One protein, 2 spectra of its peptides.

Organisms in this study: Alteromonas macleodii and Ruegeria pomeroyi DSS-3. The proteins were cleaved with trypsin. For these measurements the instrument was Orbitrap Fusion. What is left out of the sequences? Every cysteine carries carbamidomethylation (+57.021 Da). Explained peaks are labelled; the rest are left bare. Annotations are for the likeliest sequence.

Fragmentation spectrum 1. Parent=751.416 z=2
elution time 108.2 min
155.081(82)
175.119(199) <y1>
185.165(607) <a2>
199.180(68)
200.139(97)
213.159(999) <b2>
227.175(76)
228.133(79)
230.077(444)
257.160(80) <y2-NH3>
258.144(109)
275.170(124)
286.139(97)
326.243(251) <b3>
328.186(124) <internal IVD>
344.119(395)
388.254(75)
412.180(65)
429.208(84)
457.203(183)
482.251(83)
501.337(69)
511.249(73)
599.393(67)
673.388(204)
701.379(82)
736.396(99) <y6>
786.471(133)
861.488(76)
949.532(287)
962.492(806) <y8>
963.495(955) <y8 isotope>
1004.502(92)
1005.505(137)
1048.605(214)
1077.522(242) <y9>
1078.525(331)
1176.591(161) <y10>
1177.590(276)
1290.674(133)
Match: VLIVDPEFSEVVR - 99%

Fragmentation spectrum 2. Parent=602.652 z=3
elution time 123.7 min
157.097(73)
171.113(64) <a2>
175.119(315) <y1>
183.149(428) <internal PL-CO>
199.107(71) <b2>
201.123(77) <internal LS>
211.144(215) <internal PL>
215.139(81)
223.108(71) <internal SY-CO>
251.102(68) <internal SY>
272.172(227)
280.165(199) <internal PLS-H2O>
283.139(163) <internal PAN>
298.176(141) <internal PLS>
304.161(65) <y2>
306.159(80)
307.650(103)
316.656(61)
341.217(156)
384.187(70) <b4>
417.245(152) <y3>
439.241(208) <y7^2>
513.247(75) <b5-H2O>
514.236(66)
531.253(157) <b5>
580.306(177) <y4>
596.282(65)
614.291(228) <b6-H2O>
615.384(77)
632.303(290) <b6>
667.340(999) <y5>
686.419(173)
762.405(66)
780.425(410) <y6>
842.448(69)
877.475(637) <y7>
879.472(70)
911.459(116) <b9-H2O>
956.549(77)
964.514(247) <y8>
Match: TPANFTPLSPLSYIER - 99%

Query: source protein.
3-methylmercaptopropionyl-CoA ligase (SPO0677, Q5LVM3, Ruegeria pomeroyi).

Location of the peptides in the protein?
TPANFTPLSPLSYIER (14-29), VLIVDPEFSEVVR (121-133).

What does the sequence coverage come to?
covered=29; length=542 residues; coverage=5%